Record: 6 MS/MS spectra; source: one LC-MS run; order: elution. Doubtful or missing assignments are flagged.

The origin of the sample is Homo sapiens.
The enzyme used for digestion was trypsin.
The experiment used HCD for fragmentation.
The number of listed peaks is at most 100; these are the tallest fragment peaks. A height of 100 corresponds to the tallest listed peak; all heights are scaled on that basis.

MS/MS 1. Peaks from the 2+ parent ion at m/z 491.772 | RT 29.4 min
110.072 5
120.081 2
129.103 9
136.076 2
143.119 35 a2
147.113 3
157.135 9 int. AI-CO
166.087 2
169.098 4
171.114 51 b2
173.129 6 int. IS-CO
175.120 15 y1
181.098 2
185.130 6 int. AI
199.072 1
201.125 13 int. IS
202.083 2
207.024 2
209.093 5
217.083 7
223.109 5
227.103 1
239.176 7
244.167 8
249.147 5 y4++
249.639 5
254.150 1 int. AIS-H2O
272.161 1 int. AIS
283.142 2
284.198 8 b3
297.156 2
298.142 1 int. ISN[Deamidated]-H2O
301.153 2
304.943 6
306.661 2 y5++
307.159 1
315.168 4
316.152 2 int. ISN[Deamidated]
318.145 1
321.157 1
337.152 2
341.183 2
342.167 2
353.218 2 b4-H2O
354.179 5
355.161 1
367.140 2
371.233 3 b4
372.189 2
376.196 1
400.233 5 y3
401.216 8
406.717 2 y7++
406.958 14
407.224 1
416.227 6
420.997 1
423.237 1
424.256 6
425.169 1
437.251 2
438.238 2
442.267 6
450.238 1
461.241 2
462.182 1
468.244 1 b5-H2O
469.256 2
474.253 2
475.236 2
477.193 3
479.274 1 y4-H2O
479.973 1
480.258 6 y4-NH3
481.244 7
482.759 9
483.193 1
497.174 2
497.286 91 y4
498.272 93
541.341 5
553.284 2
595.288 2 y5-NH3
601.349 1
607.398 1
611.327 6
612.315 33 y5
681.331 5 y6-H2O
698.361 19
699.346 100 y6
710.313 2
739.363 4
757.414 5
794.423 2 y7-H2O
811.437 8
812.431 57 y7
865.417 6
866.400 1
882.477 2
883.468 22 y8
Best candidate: VAISN[Deamidated]PPQR 75% / VAISNPPQ[Deamidated]R 25%
Positional isomers that this scan does not fully resolve.
Neutral mass: 981.529 Da

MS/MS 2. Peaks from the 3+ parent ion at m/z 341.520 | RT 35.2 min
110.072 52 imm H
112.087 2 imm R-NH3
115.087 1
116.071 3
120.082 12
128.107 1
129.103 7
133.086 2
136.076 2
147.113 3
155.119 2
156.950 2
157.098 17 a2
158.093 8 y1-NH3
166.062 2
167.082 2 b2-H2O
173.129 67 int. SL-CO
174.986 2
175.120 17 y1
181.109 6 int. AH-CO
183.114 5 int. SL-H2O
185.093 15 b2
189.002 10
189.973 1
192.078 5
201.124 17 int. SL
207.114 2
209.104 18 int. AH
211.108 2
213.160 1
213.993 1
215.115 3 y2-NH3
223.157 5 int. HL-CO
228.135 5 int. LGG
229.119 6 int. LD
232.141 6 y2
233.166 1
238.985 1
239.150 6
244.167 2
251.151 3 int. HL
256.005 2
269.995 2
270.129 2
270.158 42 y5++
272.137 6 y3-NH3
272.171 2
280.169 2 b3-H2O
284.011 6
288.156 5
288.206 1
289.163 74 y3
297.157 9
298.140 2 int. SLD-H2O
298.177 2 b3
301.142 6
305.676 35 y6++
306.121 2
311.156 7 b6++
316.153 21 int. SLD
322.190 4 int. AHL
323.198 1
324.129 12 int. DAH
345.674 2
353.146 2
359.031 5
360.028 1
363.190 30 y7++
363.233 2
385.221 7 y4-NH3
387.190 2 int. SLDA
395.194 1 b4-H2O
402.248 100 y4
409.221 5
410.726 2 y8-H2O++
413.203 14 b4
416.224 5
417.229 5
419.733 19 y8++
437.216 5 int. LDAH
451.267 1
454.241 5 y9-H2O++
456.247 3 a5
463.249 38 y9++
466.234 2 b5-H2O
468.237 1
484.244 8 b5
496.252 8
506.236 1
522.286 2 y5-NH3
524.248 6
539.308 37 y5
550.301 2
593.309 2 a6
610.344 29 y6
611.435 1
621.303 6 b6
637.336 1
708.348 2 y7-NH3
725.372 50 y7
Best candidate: PSLDAHLGGR 99%
PTMs: none
Neutral mass: 1021.538 Da
Residues whose order the peaks leave open: none

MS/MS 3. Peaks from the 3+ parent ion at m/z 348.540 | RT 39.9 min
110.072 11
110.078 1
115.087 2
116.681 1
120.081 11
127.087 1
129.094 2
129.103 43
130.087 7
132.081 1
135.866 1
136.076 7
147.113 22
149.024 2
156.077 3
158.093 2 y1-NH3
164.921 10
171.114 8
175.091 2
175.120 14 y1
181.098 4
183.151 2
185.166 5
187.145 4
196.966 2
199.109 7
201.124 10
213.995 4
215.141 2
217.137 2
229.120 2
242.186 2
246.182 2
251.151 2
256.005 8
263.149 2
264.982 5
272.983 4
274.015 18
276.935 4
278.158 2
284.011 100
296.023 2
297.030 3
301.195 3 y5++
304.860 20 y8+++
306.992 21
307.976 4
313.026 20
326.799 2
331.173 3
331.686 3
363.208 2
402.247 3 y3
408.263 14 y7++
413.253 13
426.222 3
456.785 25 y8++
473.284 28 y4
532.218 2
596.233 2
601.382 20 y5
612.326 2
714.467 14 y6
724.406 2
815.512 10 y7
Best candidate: MPTLKANIR 99%
PTMs: none
Neutral mass: 1042.598 Da
Residues whose order the peaks leave open: N7-I8

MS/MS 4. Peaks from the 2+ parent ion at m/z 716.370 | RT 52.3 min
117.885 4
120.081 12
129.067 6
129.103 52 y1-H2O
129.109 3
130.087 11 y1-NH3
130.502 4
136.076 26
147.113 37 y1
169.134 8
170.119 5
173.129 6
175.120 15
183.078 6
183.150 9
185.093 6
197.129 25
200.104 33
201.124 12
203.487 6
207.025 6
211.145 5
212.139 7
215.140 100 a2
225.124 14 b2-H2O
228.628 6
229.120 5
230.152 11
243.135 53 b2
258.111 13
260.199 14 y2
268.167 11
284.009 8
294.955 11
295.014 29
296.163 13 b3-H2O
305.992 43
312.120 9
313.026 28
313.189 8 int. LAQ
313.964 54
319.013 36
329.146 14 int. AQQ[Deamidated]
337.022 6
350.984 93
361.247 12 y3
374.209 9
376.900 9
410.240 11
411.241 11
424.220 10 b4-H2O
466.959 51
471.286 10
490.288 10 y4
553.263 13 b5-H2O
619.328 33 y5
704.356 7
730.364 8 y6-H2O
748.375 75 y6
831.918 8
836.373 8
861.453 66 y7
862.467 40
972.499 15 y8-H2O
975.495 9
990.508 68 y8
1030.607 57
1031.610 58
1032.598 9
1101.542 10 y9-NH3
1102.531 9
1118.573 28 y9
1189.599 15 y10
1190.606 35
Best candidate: ELAQQ[Deamidated]IEEETIK 99%
PTMs: deamidation on Q5
Neutral mass: 1430.725 Da
Residues whose order the peaks leave open: E1-L2

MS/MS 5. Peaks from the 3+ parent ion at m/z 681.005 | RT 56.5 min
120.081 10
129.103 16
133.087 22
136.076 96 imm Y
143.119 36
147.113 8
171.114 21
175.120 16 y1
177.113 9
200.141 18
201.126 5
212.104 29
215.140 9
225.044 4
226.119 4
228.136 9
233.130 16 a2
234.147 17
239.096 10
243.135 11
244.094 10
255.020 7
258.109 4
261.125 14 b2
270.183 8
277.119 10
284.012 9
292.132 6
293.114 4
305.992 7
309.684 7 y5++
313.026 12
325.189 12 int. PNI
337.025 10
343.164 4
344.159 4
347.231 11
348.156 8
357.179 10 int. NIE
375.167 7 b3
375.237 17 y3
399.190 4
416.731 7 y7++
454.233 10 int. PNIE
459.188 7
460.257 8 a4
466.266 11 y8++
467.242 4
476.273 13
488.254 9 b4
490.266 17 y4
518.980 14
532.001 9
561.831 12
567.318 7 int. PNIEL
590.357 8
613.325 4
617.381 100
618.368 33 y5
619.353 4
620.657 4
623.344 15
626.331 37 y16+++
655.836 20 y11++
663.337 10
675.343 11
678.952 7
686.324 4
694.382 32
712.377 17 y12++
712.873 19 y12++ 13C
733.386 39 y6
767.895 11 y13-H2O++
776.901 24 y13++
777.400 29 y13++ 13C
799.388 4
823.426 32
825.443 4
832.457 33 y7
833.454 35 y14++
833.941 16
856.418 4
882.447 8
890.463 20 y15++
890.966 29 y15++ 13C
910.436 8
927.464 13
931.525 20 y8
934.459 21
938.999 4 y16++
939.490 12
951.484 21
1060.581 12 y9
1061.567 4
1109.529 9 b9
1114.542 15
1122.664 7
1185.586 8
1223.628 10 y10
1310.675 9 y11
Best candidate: YPNIELSYEVVDKDSIR via the M+1 peak 90%
PTMs: none
Neutral mass: 2039.993 Da (M+1 peak)
Residues whose order the peaks leave open: S15-I16

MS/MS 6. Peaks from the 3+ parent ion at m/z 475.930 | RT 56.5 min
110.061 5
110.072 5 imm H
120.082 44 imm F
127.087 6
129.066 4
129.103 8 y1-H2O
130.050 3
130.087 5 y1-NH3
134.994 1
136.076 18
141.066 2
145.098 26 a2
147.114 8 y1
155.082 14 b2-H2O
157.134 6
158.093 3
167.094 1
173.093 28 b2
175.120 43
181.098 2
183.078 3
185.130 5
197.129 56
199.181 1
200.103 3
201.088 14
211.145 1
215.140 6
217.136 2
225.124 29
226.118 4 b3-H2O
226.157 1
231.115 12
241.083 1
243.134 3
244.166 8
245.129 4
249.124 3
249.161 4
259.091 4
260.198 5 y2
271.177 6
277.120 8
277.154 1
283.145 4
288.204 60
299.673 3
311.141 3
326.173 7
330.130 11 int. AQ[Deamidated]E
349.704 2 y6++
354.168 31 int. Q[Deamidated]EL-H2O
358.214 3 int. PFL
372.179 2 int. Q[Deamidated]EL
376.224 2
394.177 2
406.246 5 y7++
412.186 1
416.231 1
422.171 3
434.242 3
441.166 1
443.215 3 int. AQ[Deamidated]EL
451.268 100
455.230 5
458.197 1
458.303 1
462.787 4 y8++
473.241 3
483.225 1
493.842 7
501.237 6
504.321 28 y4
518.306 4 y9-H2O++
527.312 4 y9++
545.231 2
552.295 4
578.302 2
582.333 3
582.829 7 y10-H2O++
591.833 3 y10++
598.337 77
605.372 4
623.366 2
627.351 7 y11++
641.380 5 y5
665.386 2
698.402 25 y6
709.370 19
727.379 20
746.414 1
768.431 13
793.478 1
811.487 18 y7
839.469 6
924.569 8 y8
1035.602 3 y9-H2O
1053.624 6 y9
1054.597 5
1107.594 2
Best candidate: ATAQ[Deamidated]ELLGHPFLK 90%
PTMs: deamidation on Q4
Neutral mass: 1424.768 Da
Residues whose order the peaks leave open: A1-T2, P10-F11